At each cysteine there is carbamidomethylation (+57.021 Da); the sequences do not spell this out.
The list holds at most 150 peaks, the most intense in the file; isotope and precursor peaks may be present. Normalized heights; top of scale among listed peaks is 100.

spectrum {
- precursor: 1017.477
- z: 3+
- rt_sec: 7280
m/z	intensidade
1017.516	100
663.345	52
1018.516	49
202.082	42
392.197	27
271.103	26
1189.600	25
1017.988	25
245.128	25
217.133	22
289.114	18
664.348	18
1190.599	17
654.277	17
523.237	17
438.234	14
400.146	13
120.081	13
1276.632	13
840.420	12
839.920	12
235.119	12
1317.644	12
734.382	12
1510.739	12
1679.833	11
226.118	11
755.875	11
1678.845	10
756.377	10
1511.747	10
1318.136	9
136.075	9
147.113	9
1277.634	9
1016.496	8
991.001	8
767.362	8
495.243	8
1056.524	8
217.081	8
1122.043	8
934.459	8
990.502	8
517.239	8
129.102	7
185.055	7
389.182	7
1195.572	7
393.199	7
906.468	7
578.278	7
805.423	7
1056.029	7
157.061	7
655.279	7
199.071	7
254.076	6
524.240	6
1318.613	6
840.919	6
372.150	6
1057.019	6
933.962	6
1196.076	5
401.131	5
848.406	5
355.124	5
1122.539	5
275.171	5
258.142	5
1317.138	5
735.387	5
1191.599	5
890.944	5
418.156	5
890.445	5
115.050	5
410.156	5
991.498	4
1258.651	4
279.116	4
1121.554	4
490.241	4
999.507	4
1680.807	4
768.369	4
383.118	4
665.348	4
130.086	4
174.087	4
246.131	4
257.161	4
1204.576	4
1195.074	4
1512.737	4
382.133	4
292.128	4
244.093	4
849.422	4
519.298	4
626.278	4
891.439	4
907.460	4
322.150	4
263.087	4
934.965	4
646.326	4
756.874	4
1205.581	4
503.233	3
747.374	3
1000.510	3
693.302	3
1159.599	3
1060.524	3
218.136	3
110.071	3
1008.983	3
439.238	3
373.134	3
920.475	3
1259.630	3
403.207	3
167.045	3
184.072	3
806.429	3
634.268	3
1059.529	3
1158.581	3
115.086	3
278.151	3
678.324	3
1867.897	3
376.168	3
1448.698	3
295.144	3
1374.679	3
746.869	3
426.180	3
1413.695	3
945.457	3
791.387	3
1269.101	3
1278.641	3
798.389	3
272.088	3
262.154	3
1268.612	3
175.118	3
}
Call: SNSEPFFMMISTPAPHSPWTAAPQYQK
Confidence in the match: 0.99
Alternatives: none close
Mods: none; Calculated monoisotopic mass: 3049.4102 Da; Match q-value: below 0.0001; Measured neutral mass: 3049.409 Da
Identified fragments: {"147.113": "y1", "275.171": "y2", "438.234": "y3", "663.345": "y5", "734.382": "y6", "805.423": "y7", "906.468": "y8", "1189.600": "y10", "1276.632": "y11", "1413.695": "y12", "1510.739": "y13", "755.875": "y13^2+", "791.387": "y14^2+", "1678.845": "y15", "839.920": "y15^2+", "890.445": "y16^2+", "933.962": "y17^2+", "990.502": "y18^2+", "1056.029": "y19^2+", "1195.074": "y21^2+", "1268.612": "y22^2+", "1317.138": "y23^2+", "202.082": "b2", "289.114": "b3", "418.156": "b4", "129.102": "y1-H2O", "130.086": "y1-NH3", "257.161": "y2-H2O", "258.142": "y2-NH3", "646.326": "y5-NH3", "746.869": "y13-H2O^2+", "184.072": "b2-H2O", "185.055": "b2-NH3", "271.103": "b3-H2O", "272.088": "b3-NH3", "400.146": "b4-H2O", "401.131": "b4-NH3", "174.087": "a2", "199.071": "int SE-H2O", "217.081": "int SE", "217.133": "int PF-CO", "226.118": "int PQ", "235.119": "int PH", "245.128": "int PF", "263.087": "int MM", "279.116": "int FM", "292.128": "int QY", "295.144": "int FF", "322.150": "int PHS", "389.182": "int PQY", "392.197": "int PFF", "403.207": "int PAPH", "410.156": "int FMM", "490.241": "int PAPHS", "517.239": "int PQYQ", "523.237": "int PFFM", "654.277": "int PFFMM", "767.362": "int PFFMMI", "110.071": "Imm-H", "120.081": "Imm-F", "136.075": "Imm-Y", "218.136": "int PF-CO isotope", "246.131": "int PF isotope", "393.199": "int PFF isotope", "439.238": "y3 isotope", "524.240": "int PFFM isotope", "655.279": "int PFFMM isotope", "664.348": "y5 isotope", "665.348": "y5 2nd isotope", "735.387": "y6 isotope", "747.374": "y13-H2O^2+ isotope", "756.377": "y13^2+ isotope", "756.874": "y13^2+ 2nd isotope", "768.369": "int PFFMMI isotope", "806.429": "y7 isotope", "840.420": "y15^2+ isotope", "840.919": "y15^2+ 2nd isotope", "890.944": "y16^2+ isotope", "891.439": "y16^2+ 2nd isotope", "934.459": "y17^2+ isotope", "934.965": "y17^2+ 2nd isotope", "991.001": "y18^2+ isotope", "991.498": "y18^2+ 2nd isotope", "1056.524": "y19^2+ isotope", "1057.019": "y19^2+ 2nd isotope", "1190.599": "y10 isotope", "1191.599": "y10 2nd isotope", "1195.572": "y21^2+ isotope", "1196.076": "y21^2+ 2nd isotope", "1277.634": "y11 isotope", "1278.641": "y11 2nd isotope", "1317.644": "y23^2+ isotope", "1318.136": "y23^2+ 2nd isotope", "1511.747": "y13 isotope"}

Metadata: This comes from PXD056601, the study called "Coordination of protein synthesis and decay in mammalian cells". The sample was prepared from Mus musculus. Digestion of the proteins employed trypsin. Instrument: Orbitrap Exploris 480; fragmentation: HCD.